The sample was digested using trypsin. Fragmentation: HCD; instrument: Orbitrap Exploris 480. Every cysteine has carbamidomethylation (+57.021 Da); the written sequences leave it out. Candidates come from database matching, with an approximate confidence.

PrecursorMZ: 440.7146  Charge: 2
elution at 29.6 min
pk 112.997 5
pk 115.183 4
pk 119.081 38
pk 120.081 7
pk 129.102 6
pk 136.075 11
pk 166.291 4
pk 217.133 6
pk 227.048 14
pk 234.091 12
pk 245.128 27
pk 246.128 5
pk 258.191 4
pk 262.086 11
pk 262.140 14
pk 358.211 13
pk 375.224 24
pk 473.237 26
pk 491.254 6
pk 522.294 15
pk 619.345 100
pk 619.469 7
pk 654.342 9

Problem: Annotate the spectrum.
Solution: 262.140: y2 +DK, 375.224: y3 +L, 522.294: y4 +F, 619.345: y5 +P, 262.086: b2 +TC, 129.102: y1-H2O, 234.091: a2, 217.133: PF-CO internal, 245.128: PF internal, 358.211: PFL internal, 473.237: PFLD internal, 120.081: imm F

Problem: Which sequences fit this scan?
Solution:
* TCPFLDK - secure

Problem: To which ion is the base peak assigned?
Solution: m/z 619.345 is labelled y5, which refers to the last 5 residues (PFLDK), charge 1+.